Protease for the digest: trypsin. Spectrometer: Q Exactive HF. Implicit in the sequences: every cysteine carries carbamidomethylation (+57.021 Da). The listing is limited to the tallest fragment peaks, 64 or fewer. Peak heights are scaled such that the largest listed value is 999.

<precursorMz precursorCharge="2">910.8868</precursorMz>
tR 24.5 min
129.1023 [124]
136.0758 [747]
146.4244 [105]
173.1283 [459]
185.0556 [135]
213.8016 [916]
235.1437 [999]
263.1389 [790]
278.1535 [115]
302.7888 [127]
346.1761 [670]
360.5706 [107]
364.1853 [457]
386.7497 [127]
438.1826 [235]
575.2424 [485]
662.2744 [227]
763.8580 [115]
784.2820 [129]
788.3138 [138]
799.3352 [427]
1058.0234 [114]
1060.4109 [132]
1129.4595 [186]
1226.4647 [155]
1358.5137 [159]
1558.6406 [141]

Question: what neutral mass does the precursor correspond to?
Evaluating 2 × (m/z − 1.00728) gives 1819.759 Da.

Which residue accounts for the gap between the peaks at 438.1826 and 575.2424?
The spacing comes out at 137.0598. That corresponds to histidine (H), residue mass 137.0589.

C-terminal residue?
Lysine, K.

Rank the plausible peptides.
VYTVDNSQDHSHCMK
ID confidence: 0.99

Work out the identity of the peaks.
129.1023,y1-H2O
136.0758,immonium Y
235.1437,a2
263.1389,b2
278.1535,y2
346.1761,b3-H2O
364.1853,b3
438.1826,y3
575.2424,y4
662.2744,y5
799.3352,y6
1129.4595,y9
1226.4647,y10-NH3
1358.5137,y11
1558.6406,y13

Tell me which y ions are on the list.
y2, y3, y4, y5, y6, y9, y11 and y13.

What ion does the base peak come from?
At m/z 235.1437 the ion is a2, which denotes the first 2 residues (VY), charge 1+, minus CO.